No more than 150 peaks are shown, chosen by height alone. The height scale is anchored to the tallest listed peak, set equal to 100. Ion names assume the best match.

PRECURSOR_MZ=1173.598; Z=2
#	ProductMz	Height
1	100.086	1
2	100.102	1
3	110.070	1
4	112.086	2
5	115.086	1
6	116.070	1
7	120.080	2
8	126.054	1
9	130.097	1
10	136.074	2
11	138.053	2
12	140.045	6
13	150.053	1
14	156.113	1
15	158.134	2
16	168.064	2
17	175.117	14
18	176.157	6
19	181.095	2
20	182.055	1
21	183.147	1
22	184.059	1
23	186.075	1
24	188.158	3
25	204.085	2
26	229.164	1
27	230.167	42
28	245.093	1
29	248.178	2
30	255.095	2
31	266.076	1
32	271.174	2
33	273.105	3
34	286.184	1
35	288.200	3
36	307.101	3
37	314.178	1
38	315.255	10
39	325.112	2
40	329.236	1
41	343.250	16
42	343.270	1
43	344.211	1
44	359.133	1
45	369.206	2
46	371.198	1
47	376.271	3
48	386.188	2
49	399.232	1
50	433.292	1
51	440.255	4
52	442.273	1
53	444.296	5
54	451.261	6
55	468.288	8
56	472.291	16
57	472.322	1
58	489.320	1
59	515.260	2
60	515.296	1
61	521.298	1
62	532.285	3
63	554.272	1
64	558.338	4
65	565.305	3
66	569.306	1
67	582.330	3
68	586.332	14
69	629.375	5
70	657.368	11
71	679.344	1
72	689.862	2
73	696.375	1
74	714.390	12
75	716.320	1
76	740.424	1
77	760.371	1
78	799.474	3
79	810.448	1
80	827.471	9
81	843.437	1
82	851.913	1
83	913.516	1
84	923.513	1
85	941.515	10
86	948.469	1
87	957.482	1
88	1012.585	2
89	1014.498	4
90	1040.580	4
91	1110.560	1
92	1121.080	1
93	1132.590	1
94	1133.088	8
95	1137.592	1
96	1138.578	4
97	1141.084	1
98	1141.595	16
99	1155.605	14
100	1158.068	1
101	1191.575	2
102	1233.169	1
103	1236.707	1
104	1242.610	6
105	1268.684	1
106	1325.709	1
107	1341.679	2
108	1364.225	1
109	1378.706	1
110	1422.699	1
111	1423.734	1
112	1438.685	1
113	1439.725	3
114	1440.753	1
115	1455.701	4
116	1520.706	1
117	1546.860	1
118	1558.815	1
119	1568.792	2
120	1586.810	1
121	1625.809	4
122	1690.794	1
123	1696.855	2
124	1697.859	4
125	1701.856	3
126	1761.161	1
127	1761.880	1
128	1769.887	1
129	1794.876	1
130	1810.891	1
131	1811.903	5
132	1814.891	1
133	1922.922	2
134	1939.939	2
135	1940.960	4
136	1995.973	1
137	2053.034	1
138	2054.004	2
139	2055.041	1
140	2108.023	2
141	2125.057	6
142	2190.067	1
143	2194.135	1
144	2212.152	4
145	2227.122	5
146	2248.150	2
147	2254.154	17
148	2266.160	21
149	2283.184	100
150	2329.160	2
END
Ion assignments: 175.12 is y1 +R, 288.20 is y2 +I, 532.29 is y4 +PM(ox), 760.37 is y6 +NN, 1191.58 is y10, 343.25 is b1 +(tmt)-L, 472.29 is b2 +E, 586.33 is b3 +N, 657.37 is b4 +A, 714.39 is b5 +G, 827.47 is b6 +L, 941.52 is b7 +N, 1040.58 is b8 +V, 1155.61 is b9 +D, 1268.68 is b10 +L, 1325.71 is b11 +G, 1586.81 is b13 +NF, 1814.89 is b15 +NN, 271.17 is y2-NH3, 468.29 is y4-CH4SO, 515.26 is y4-NH3, 582.33 is y5-CH4SO, 843.44 is y7-CH4SO, 957.48 is y8-CH4SO, 1014.50 is y9-CH4SO, 1242.61 is y11-CH4SO, 1341.68 is y12-CH4SO, 1568.79 is y14-CH4SO, 1625.81 is y15-CH4SO, 1696.86 is y16-CH4SO, 1810.89 is y17-CH4SO, 1939.94 is y18-CH4SO, 569.31 is b3-NH3, 696.38 is b5-H2O, 810.45 is b6-NH3, 1137.59 is b9-H2O, 1138.58 is b9-NH3, 315.26 is a1, 444.30 is a2, 558.34 is a3, 629.38 is a4, 799.47 is a6, 913.52 is a7, 1012.59 is a8, 1558.82 is a13, 1141.60 is parent-CH4SO(2+), 359.13 is internal-NPM(ox), 112.09 is imm R-NH3, 120.08 is imm F, 230.17 is tag ion
Best candidate: (tmt)-LENAGLNVDLGNFNNPM(ox)IR
Estimated confidence: 99%
Mods: a TMT 6/10/11-plex tag on the N-terminus and oxidation on M17
Calculated monoisotopic mass: 2345.2001 Da
Cleavages seen: 15 of 18

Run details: Species: Nematostella vectensis. The digesting enzyme was trypsin. Data were collected on Q Exactive.